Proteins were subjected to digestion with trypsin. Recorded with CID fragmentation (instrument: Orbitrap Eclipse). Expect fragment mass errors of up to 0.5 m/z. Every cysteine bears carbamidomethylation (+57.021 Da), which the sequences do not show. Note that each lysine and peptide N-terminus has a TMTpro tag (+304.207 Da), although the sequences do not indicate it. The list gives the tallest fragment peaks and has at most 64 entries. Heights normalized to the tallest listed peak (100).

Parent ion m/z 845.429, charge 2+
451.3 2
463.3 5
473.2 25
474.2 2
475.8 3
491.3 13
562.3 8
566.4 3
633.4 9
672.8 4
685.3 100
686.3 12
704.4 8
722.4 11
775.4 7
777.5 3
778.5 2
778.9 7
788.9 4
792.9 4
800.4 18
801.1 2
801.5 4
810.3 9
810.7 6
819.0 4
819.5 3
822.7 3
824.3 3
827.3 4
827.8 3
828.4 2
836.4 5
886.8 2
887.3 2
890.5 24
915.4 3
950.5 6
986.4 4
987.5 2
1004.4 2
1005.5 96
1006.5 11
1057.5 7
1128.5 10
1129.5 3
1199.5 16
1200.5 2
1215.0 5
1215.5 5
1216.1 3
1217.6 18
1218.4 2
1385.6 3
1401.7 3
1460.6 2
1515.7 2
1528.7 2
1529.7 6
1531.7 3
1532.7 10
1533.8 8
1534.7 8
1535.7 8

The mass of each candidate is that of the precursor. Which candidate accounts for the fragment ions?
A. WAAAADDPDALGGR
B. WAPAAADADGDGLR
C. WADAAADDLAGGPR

WAAAADDPDALGGR, labeled A. b and y ions with a match: 18 for A, 7 for B and 10 for C.

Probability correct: 0.99
Annotation: 463.3 [a1] | 473.2 [y5] | 474.2 [y5 isotope] | 491.3 [b1] | 562.3 [b2] | 633.4 [b3] | 685.3 [y7] | 704.4 [b4] | 775.4 [b5] | 800.4 [y8] | 836.4 [parent-18^2] | 890.5 [b6] | 915.4 [y9] | 986.4 [y10] | 1005.5 [b7] | 1006.5 [b7 isotope] | 1057.5 [y11] | 1128.5 [y12] | 1129.5 [y12 isotope] | 1199.5 [y13] | 1200.5 [y13 isotope] | 1217.6 [b9] | 1218.4 [b9 isotope] | 1401.7 [b11] | 1515.7 [b13]